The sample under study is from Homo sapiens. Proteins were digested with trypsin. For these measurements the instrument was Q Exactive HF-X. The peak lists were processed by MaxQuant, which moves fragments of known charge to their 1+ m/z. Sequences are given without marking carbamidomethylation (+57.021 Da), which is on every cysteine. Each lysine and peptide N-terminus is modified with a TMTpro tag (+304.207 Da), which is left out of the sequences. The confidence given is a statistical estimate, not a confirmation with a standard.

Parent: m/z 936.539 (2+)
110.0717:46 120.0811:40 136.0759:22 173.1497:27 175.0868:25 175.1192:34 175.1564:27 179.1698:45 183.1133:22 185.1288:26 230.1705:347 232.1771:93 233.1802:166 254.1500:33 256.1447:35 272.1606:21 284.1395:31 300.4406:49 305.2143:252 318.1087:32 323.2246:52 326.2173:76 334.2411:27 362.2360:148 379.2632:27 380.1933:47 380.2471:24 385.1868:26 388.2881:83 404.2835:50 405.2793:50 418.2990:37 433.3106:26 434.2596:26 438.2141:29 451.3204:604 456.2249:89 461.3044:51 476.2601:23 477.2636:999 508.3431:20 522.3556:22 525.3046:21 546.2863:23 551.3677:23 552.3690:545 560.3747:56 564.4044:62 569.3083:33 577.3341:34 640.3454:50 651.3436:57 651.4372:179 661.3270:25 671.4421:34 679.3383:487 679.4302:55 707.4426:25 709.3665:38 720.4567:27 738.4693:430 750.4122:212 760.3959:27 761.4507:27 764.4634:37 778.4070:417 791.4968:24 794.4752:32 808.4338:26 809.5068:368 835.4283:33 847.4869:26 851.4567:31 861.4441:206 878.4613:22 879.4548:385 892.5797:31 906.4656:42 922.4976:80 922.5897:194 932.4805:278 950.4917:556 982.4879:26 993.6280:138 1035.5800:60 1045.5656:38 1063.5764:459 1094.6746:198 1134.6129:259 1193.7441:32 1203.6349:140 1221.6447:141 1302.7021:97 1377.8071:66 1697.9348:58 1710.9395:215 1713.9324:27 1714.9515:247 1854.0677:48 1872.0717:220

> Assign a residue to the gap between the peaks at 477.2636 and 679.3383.
The two peaks differ by 202.0747; this matches tryptophan (W) with oxidation, residue mass 202.0742.

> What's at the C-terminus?
It is lysine (K).

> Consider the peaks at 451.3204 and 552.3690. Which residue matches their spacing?
Gap: 101.0486 | Match: threonine (T) | Residue mass: 101.0477

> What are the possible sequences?
GDW[Oxidation]VTALASVTK
Assignment confidence: 0.90
Competing matches: nothing close

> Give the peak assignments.
185.1288 int(AL), 254.1500 int(VTA-H2O), 272.1606 int(VTA), 305.2143 tag ion, 318.1087 int(DW[Oxidation]), 334.2411 a1, 362.2360 b1, 433.3106 y1-H2O, 451.3204 y1, 477.2636 b2, 552.3690 y2, 651.3436 a3, 651.4372 y3, 661.3270 b3-H2O, 679.3383 b3, 720.4567 y4-H2O, 738.4693 y4, 750.4122 a4, 760.3959 b4-H2O, 778.4070 b4, 791.4968 y5-H2O, 809.5068 y5, 851.4567 a5, 861.4441 b5-H2O, 879.4548 b5, 922.4976 a6, 922.5897 y6, 932.4805 b6-H2O, 950.4917 b6, 993.6280 y7, 1035.5800 a7, 1045.5656 b7-H2O, 1063.5764 b7, 1094.6746 y8, 1134.6129 b8, 1193.7441 y9, 1203.6349 b9-H2O, 1221.6447 b9, 1302.7021 b10-H2O, 1377.8071 y10-H2O, 1872.0717 precursor

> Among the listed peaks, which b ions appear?
b1, b2, b3, b4, b5, b6, b7, b8 and b9.

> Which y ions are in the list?
y1, y2, y3, y4, y5, y6, y7, y8 and y9.